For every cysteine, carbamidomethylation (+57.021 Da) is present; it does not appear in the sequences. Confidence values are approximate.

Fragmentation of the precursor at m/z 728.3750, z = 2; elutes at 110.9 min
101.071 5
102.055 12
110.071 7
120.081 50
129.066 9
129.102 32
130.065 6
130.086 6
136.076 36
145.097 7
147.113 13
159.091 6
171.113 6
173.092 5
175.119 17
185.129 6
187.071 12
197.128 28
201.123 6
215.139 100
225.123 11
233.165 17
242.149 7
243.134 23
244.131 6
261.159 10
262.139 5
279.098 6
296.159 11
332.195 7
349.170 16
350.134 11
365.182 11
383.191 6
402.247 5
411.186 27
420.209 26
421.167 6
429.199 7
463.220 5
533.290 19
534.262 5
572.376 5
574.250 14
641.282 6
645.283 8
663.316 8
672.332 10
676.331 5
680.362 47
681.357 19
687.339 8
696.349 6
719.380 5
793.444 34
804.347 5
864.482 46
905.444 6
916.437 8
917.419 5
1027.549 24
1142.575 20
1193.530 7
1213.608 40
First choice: EIADYAIFLASDK (0.99)
Modifications: none | Intensity explained: 75% | Protein: 3-hydroxybutyrate dehydrogenase (BATR1942_17505, A0ABM5M2P7) | Location: 231-243 | Organism: Bacillus atrophaeus | Order not shown by the fragments: E1-I2
Peak annotations:
102.06	a1
120.08	Imm-F
129.10	y1-H2O
130.09	y1-NH3
136.08	Imm-Y
147.11	y1
185.13	internal IA
187.07	internal AD
215.14	a2
225.12	b2-H2O
233.17	internal IF-CO
243.13	b2
244.13	y2-H2O
261.16	internal IF
262.14	y2
279.10	internal DY
296.16	b3-H2O
332.20	internal AIF
349.17	y3
350.13	internal ADY
411.19	b4-H2O
420.21	y4
429.20	b4
463.22	internal IADY
533.29	y5
574.25	b5-H2O
645.28	b6-H2O
680.36	y6
793.44	y7
864.48	y8
905.44	b8-H2O
1027.55	y9
1142.58	y10
1213.61	y11

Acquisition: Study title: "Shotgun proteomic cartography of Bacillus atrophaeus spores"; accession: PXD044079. Biological source: Bacillus atrophaeus ATCC 9372. Sample details: strain: ATCC 9372; material: spores; extract: SDS-PAGE single band, trypsin digest. The protease here was trypsin. The peptides were measured on Q Exactive HF.